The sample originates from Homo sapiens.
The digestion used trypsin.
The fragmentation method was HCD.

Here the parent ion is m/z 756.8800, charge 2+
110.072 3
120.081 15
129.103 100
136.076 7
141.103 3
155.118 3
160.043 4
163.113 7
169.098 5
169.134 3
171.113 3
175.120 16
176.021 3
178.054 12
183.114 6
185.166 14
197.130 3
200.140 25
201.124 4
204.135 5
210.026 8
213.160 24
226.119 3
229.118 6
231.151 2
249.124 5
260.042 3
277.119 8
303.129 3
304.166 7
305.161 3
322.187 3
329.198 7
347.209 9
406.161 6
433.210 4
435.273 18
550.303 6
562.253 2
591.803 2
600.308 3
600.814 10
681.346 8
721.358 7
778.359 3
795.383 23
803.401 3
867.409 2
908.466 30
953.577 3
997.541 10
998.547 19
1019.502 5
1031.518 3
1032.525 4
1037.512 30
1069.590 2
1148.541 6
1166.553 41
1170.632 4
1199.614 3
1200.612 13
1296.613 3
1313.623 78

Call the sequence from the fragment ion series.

The precursor at m/z 756.8800 with charge 2+ has a neutral mass of 1511.745 Da.

y series read C-terminus first; origin at water plus a proton (19.018):
y1 175.120: +156.102 = R
y2 322.187: +147.067 = F
y3 435.273: +113.086 = L/I
y4 550.303: +115.030 = D
y5 681.346: +131.043 = M
y6 795.383: +114.037 = N
y7 908.466: +113.083 = L/I
y8 1037.512: +129.046 = E
y9 1166.553: +129.041 = E
y10 1313.623: +147.070 = F
Last y ion to whole peptide (MH+): 199.13 = a gap (could be A + K, in either order)

b ladder, starting at 1.007 for a proton, read from the N-terminus:
b2 200.140: +199.133 = a gap (could be A + K, in either order)
b3 347.209: +147.069 = F

Result: [199.133]FEELNMDLFR, incomplete where a mass is shown. Each L may be isoleucine.

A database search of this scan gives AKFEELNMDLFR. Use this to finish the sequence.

AK accounts for the 199.133 gap (calc. 199.132).
The whole peptide comes to 1511.744 Da, against 1511.745 measured.

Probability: 99%
Marked peaks: 175.120 [y1], 322.187 [y2], 435.273 [y3], 550.303 [y4], 681.346 [y5], 795.383 [y6], 908.466 [y7], 1037.512 [y8], 1166.553 [y9], 1313.623 [y10], 721.358 [y11(2+)], 200.140 [b2], 347.209 [b3], 305.161 [y2-NH3], 778.359 [y6-NH3], 1019.502 [y8-H2O], 1148.541 [y9-H2O], 183.114 [b2-NH3], 329.198 [b3-H2O], 201.124 [internal DL-CO], 229.118 [internal DL], 249.124 [internal FE-CO], 277.119 [internal FE], 406.161 [internal FEE], 120.081 [immonium F]